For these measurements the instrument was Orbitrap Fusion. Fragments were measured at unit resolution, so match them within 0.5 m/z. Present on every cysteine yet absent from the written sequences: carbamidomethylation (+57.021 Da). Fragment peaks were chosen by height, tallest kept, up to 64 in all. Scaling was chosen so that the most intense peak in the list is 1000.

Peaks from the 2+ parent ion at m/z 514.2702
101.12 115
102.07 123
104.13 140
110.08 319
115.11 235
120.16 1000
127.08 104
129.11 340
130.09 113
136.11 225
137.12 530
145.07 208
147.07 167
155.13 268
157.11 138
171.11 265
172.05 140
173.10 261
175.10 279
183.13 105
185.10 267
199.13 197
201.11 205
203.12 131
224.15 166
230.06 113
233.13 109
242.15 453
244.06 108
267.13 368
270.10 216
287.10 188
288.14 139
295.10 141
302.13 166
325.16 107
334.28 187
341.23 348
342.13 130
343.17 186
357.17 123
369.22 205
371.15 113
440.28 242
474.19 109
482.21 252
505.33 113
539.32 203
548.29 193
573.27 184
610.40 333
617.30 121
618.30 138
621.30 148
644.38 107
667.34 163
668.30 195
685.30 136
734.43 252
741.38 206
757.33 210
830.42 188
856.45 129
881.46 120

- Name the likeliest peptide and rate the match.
  GGGDMAVVVSK(+8)
Conf.: 99%

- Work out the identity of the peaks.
  * 104.13 = imm M
* 115.11 = b2+
* 137.12 = y1-H2O+
* 155.13 = y1+
* 172.05 = b3+
* 224.15 = y2-H2O+
* 242.15 = y2+
* 287.10 = b4+
* 341.23 = y3+
* 440.28 = y4+
* 505.33 = prec-H2O++
* 539.32 = y5+
* 610.40 = y6+
* 741.38 = y7+
* 856.45 = y8+